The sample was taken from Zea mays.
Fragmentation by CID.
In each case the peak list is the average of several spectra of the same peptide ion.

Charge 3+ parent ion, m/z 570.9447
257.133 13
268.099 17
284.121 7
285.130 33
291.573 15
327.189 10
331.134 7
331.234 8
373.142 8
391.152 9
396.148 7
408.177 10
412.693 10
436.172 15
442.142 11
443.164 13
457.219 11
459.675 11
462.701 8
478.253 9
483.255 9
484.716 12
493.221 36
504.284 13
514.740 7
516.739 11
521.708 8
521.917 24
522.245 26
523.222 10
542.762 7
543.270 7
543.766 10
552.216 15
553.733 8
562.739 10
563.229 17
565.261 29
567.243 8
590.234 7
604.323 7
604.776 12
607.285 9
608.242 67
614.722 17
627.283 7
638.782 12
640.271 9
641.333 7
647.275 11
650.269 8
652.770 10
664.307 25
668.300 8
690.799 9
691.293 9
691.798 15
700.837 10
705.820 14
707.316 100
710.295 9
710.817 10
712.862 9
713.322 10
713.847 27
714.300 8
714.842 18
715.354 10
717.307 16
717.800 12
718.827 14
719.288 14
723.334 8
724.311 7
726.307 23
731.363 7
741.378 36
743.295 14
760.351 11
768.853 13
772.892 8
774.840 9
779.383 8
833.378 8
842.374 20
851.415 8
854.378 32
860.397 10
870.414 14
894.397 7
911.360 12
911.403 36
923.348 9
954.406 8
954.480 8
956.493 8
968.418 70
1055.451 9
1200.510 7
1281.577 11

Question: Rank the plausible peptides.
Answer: FHVNESQQTHGDALK
Certainty: 98%

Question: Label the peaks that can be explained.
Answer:
331.23 → y3
741.38 → y7
542.76 → y10^2
607.29 → y11^2
664.31 → y12^2
713.85 → y13^2
521.92 → y14^3
285.13 → b2
627.28 → b5
714.30 → b6
842.37 → b7
604.78 → b10^2
690.80 → b12^2
726.31 → b13^2
851.42 → y8-H2O
412.69 → b7-H2O^2
717.31 → b13-H2O^2
717.80 → b13-NH3^2
257.13 → a2
565.26 → precursor-NH3^3
522.25 → y14^3 13C
543.27 → y10^2 13C
543.77 → y10^2 13C2
691.29 → b12^2 13C
691.80 → b12^2 13C2